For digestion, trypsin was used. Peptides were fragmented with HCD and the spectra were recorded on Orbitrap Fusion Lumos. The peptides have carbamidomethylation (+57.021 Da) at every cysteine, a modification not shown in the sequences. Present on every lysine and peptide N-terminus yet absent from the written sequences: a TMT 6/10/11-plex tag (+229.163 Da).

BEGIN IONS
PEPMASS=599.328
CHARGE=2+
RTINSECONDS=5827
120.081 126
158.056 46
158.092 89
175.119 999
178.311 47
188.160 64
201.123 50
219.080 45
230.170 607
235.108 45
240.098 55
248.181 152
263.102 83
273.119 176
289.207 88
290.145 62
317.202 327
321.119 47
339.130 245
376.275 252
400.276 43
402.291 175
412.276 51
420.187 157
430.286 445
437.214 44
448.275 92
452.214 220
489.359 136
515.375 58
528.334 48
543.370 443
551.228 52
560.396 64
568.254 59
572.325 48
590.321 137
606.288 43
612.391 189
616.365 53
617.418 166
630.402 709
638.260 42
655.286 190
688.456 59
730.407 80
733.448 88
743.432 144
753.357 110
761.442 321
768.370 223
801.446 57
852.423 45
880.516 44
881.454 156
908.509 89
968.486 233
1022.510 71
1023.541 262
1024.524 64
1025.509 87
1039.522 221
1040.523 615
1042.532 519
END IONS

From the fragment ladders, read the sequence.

Precursor m/z 599.328 at 2+ works out to 1196.641 Da neutral mass.

Beginning at water plus a proton (19.018), read the y ions from the C-terminus:
y1 175.119: +156.101 = R
y2 290.145: +115.026 = D
y3 437.214: +147.069 = F
y4 568.254: +131.040 = M
y5 655.286: +87.032 = S
y6 768.370: +113.084 = L/I
y7 881.454: +113.084 = L/I
From: last y ion; to: whole peptide (MH+); difference: 316.19 = S with the terminal +229.16

The b ions, taken from the N-terminus, build up from a proton (1.007):
b1 317.202: +316.195 = S with the terminal +229.16
b2 430.286: +113.084 = L/I
b3 543.370: +113.084 = L/I
b4 630.402: +87.032 = S
b5 761.442: +131.040 = M
b6 908.509: +147.067 = F
b7 1023.541: +115.032 = D
The whole peptide (MH+ - H2O) lies 156.10 above the last b ion, matching R

Peptide matched to the spectrum: SIISMFDR, computed mass 1196.643 Da. The ladders do not distinguish L from I.

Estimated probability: 99%
Annotation:
175.119: y1
290.145: y2
437.214: y3
568.254: y4
655.286: y5
768.370: y6
881.454: y7
317.202: b1
430.286: b2
543.370: b3
630.402: b4
761.442: b5
908.509: b6
1023.541: b7
158.092: y1-NH3
273.119: y2-NH3
420.187: y3-NH3
551.228: y4-NH3
638.260: y5-NH3
412.276: b2-H2O
612.391: b4-H2O
743.432: b5-H2O
289.207: a1
402.291: a2
515.375: a3
733.448: a5
880.516: a6
590.321: precursor-H2O^2
201.123: internal IS
219.080: internal SM
235.108: internal FD-CO
263.102: internal FD
120.081: imm. F
230.170: whole tag